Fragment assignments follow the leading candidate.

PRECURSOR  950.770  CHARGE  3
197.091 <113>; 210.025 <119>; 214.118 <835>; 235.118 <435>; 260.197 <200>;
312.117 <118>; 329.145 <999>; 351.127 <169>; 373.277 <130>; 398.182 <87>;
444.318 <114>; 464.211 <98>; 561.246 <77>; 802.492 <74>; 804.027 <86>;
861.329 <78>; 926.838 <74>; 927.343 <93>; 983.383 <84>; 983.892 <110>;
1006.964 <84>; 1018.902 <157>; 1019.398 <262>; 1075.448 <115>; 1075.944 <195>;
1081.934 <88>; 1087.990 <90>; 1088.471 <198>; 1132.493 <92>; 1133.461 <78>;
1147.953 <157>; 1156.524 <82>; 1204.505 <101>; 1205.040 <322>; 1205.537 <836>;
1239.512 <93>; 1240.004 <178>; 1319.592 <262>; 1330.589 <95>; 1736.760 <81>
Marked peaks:
* 260.197 = y2
* 373.277 = y3
* 444.318 = y4
* 802.492 = y7
* 1330.589 = y11
* 1087.990 = y17(2+)
* 1156.524 = y18(2+)
* 1205.040 = y19(2+)
* 214.118 = b2
* 329.145 = b3
* 1081.934 = b17(2+)
* 1239.512 = b20(2+)
* 197.091 = b2-NH3
* 312.117 = b3-NH3
* 235.118 = internal PH
* 398.182 = internal PHY
* 561.246 = internal PHYY
* 1205.537 = y19(2+)+i
* 1240.004 = b20(2+)+i
Putative IDs:
#1 NVDIPHYYLFEEC[Carbamidomethyl]C[Carbamidomethyl]ADNMLALIK plus a sodium ion in place of a proton (+21.982 Da), site not determined (confidence 0.90)

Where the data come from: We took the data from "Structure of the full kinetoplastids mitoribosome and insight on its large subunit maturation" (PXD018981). The study covers Leishmania tarentolae and Trypanosoma cruzi cruzi. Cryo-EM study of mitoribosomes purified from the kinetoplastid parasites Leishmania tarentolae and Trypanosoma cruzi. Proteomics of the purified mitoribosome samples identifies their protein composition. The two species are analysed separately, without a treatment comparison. The digesting enzyme was trypsin. The data come from Q Exactive.